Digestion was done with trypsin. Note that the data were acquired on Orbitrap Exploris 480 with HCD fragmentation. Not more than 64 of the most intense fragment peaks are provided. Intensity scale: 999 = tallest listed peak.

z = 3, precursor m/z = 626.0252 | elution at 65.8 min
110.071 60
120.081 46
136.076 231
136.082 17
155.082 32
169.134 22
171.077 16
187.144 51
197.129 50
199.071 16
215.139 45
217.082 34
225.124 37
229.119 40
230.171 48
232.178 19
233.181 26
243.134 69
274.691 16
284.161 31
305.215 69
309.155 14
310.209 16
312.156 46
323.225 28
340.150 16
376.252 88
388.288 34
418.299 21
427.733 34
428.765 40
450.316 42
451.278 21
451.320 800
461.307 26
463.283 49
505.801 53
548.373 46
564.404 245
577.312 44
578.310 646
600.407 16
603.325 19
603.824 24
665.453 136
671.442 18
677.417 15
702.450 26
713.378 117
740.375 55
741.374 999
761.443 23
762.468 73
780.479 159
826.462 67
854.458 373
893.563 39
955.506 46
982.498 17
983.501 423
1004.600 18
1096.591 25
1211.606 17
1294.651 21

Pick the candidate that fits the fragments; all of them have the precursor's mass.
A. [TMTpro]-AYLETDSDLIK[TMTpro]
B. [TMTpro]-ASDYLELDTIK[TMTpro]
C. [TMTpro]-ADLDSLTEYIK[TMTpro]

The answer is B, [TMTpro]-ASDYLELDTIK[TMTpro].

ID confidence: 99%
Ions assigned: 741.374 -> b4+, 451.320 -> y1+, 578.310 -> b3+, 983.501 -> b6+, 854.458 -> b5+, 564.404 -> y2+, 136.076 -> immonium Y, 780.479 -> y4+, 665.453 -> y3+, 713.378 -> a4+, 376.252 -> b1+, 762.468 -> y4-H2O+, 305.215 -> tag ion, 243.134 -> int LE, 826.462 -> a5+, 187.144 -> int TI-CO, 197.129 -> int TI-H2O, 463.283 -> b2+, 955.506 -> a6+, 215.139 -> int TI, 229.119 -> int LD, 893.563 -> y5+, 225.124 -> int LE-H2O, 217.082 -> int DT, 1096.591 -> b7+, 1294.651 -> b9-H2O+, 1004.600 -> y6-H2O+, 1211.606 -> b8+, 199.071 -> int DT-H2O